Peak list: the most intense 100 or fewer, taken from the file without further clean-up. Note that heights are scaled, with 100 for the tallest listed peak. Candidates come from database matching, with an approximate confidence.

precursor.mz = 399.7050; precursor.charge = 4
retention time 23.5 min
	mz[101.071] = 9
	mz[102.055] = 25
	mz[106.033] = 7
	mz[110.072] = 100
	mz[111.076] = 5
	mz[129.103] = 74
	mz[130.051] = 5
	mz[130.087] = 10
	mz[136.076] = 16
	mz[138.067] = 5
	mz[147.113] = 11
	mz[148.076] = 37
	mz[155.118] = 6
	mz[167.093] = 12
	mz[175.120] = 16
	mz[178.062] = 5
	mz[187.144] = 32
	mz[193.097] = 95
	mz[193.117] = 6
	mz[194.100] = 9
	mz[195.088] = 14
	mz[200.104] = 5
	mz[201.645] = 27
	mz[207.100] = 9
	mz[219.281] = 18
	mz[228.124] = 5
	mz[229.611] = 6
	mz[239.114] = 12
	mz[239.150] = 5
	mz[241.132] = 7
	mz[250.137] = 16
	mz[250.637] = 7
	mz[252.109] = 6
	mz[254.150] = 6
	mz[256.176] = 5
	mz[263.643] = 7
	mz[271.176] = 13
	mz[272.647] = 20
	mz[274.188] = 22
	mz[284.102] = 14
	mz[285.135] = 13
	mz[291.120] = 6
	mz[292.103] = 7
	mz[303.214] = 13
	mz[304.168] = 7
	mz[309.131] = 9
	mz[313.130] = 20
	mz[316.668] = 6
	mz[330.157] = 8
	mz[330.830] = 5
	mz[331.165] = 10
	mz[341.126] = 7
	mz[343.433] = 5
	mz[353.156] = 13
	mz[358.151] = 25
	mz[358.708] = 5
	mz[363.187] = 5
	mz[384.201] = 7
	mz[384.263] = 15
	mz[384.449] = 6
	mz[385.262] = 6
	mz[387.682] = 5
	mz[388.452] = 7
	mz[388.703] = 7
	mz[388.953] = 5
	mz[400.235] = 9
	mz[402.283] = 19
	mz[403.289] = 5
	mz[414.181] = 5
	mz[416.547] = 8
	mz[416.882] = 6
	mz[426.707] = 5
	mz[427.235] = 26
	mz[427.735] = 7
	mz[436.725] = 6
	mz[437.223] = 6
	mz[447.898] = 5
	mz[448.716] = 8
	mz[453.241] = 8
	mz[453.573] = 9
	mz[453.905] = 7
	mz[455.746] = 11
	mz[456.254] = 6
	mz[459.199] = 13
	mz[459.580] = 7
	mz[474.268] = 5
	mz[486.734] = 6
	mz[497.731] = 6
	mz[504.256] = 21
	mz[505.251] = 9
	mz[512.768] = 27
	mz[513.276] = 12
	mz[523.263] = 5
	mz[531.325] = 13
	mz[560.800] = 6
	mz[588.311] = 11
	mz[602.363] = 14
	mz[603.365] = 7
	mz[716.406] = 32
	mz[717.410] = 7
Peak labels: 147.113: y1 +K; 303.214: y2 +R; 402.283: y3 +V; 201.645: y3^2; 531.325: y4 +E; 602.363: y5 +A; 716.406: y6 +N; 358.708: y6^2; 427.235: y7^2 +H; 455.746: y8^2 +G; 304.168: y8^3; 512.768: y9^2 +N; 358.151: b2 +YH[Carbamidomethyl]; 459.199: b3 +T; 497.731: b8^2; 129.103: y1-H2O; 130.087: y1-NH3; 504.256: y9-NH3^2; 560.800: y10-NH3^2; 330.157: a2; 309.131: int(NGH); 456.254: int(AEVR); 523.263: int(H[Carbamidomethyl]TIN); 102.055: Imm-E; 110.072: Imm-H; 136.076: Imm-Y; 111.076: Imm-H iso1; 403.289: y3 iso1; 427.735: y7^2 iso1; 603.365: y5 iso1; 717.410: y6 iso1
Top candidate: YH[Carbamidomethyl]TINGHNAEVRK, 55% / [Carbamidomethyl]-YHTINGHNAEVRK, 15%

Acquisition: The sample derives from Homo sapiens. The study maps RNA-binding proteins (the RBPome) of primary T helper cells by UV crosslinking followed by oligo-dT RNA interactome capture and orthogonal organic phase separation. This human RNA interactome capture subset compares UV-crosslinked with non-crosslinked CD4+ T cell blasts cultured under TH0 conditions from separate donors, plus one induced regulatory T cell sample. Experimental condition: material: CD4+ T helper cells (TH0 culture); treatment: UV crosslinking; extract: oligo-dT RNA interactome capture eluate, RNase treated. Proteins were proteolysed with trypsin. Spectra were recorded on Q Exactive HF using HCD fragmentation.